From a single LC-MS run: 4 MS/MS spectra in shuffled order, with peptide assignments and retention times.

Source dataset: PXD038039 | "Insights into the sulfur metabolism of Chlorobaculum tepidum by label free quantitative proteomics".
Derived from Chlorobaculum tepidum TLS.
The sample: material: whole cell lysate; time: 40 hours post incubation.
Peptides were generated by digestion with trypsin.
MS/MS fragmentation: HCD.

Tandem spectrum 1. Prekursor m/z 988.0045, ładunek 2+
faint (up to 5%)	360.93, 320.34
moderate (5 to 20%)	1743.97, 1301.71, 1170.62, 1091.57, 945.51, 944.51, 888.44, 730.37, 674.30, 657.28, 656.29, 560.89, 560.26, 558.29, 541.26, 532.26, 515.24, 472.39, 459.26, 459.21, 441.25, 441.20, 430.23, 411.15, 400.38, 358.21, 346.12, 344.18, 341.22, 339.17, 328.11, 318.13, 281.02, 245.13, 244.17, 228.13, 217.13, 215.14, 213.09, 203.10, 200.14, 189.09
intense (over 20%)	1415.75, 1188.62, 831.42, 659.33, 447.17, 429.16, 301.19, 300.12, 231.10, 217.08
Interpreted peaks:
ion	m/z
y2	244.17
y3	301.19
y4	430.23
y5	558.29
y6	659.33
y7	730.37
y8	831.42
y9	944.51
y10	1091.57
y11	1188.62
y12	1301.71
y13	1415.75
b2	217.08
b3	318.13
b4	447.17
b5	560.26
b6	674.30
y5-17	541.26
y11-18	1170.62
b3-18	300.12
b4-18	429.16
b6-18	656.29
b6-17	657.28
a2	189.09
a5	532.26
internal IN-28	200.14
internal TE-28	203.10
internal TE-18	213.09
internal IT	215.14
internal PF-28	217.13
internal IN	228.13
internal TE	231.10
internal PF	245.13
internal DTE-18	328.11
internal INL	341.22
internal TEI	344.18
internal DTE	346.12
internal LPF	358.21
internal DTEI	459.21
internal PFIT	459.26
y9 M+1	945.51
Leading candidate: TDTEINLPFITATQEGPK (confidence 0.99)
Recorded at 147.9 min

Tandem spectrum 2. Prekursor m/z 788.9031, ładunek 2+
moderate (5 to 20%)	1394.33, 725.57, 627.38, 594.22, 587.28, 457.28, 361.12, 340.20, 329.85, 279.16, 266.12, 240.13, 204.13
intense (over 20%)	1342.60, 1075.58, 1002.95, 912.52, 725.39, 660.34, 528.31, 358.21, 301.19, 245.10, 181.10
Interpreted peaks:
ion	m/z
y2	204.13
y3	301.19
y4	358.21
y5	457.28
y6	528.31
y7	627.38
y10	912.52
y11	1075.58
y13^2+	660.34
y4-18	340.20
b2-18	240.13
internal PM(+15.99)	245.10
internal PM(+15.99)YGE	594.22
Leading candidate: EKPM(+15.99)YGEVVAVGPGK (confidence 0.99)
Recorded at 79.8 min

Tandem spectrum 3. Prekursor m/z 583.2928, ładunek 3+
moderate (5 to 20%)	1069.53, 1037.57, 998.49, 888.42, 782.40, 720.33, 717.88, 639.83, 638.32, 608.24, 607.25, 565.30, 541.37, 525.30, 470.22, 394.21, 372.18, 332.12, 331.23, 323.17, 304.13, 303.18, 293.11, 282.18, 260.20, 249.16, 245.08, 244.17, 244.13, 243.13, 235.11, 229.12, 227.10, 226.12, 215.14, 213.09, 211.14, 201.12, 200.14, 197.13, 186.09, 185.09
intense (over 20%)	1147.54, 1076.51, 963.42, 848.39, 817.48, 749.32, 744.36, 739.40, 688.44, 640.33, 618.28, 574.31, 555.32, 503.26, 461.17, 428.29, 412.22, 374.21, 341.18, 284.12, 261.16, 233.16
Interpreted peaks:
ion	m/z
y3	303.18
y4	374.21
y5	503.26
y6	618.28
y7	749.32
y8	848.39
y9	963.42
y10	1076.51
y11	1147.54
y12^2+	638.32
y14^2+	744.36
b2	261.16
a2	233.16
internal PDK	341.18
internal PDKA	412.22
internal DVMD	461.17
internal PDKAI	525.30
internal PDKAID	640.33
Leading candidate: FLPDKAIDVMDEAGAR (confidence 0.99)
Another precursor seems to contribute: QGYEFLPAIK (2+, m/z 583.32): b2 186.09, y2 260.20, y3 331.23, y4 428.29, y5 541.37, y6 688.44, y7 817.48, y9 1037.57
Recorded at 124.8 min

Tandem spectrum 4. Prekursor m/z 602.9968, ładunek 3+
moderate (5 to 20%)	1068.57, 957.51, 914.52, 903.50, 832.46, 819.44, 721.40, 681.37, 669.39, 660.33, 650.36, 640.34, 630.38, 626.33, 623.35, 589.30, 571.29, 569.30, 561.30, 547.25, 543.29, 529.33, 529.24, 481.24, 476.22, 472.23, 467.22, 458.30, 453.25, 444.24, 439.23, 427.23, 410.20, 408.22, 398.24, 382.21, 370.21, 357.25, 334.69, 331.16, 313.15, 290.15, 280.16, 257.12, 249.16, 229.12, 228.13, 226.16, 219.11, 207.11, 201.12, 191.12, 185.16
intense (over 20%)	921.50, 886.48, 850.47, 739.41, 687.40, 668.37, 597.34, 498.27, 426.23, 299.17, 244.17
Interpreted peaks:
ion	m/z
y2	244.17
y3	357.25
y4	458.30
y5	529.33
y6	630.38
y7	687.40
y8	850.47
y9	921.50
y10	1068.57
b3	228.13
b4	299.17
b5	427.23
b6	498.27
b7	597.34
b8	668.37
b9	739.41
b10	886.48
b11	957.51
y2-18	226.16
y7-18	669.39
y8-18	832.46
y9-18	903.50
y11-18^2+	561.30
b5-17	410.20
b6-17	481.24
b8-18	650.36
b9-18	721.40
internal AF-28	191.12
internal AF	219.11
internal GAQ	257.12
internal AAF	290.15
internal GTAT	331.16
internal AQAV	370.21
Leading candidate: LGGAQAVAAFAYGTATIPK (confidence 0.99)
Recorded at 144.5 min